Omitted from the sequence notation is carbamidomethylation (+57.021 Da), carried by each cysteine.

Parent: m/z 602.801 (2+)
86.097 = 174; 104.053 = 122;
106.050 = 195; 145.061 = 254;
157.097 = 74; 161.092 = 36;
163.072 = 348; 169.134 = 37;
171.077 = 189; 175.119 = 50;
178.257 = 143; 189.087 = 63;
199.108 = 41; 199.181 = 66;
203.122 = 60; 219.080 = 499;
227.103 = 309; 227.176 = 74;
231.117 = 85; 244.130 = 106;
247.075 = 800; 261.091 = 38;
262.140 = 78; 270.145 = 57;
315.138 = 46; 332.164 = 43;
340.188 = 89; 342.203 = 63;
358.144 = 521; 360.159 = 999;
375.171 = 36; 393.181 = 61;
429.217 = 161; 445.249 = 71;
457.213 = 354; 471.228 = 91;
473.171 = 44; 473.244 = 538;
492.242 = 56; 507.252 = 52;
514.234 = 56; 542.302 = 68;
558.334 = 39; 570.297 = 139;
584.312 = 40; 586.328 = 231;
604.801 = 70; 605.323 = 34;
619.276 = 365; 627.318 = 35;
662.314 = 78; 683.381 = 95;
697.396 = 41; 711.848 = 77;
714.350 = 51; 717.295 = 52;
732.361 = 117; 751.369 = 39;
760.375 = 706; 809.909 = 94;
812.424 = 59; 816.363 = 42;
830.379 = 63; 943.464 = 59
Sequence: DMIILPEMVGS [very strong, 99%]
Chemical formula: C52H89N11O17S2 | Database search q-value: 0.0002 | Source protein: Small ribosomal subunit protein uS19 (RPS15, P62841) | Position in protein: 82-92 | Cleavage: one end was not made by the enzyme | Order not shown by the fragments: D1-M2
Annotation: 86.097: L/I immonium, 104.053: M immonium, 106.050: y1, 145.061: y2-H2O, 157.097: internal VG, 163.072: y2, 199.108: internal PE-CO, 199.181: internal II-CO, 203.122: internal MV-CO, 219.080: a2, 227.103: internal PE, 227.176: internal II, 231.117: internal MV, 244.130: y3-H2O, 247.075: b2, 261.091: internal EM, 262.140: y3, 332.164: a3, 340.188: internal LPE, 358.144: internal PEM, 360.159: b3, 375.171: y4-H2O, 393.181: y4, 445.249: a4, 457.213: internal PEMV, 471.228: internal LPEM, 473.244: b4, 514.234: internal PEMVG, 558.334: a5, 586.328: b5, 619.276: y6, 683.381: b6, 714.350: y7-H2O, 732.361: y7, 812.424: b7, 943.464: b8

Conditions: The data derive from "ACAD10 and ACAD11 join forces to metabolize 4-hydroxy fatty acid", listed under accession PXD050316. The material is from Homo sapiens. Digestion protease: trypsin. Instrument: Orbitrap Fusion Lumos (fragmentation by HCD).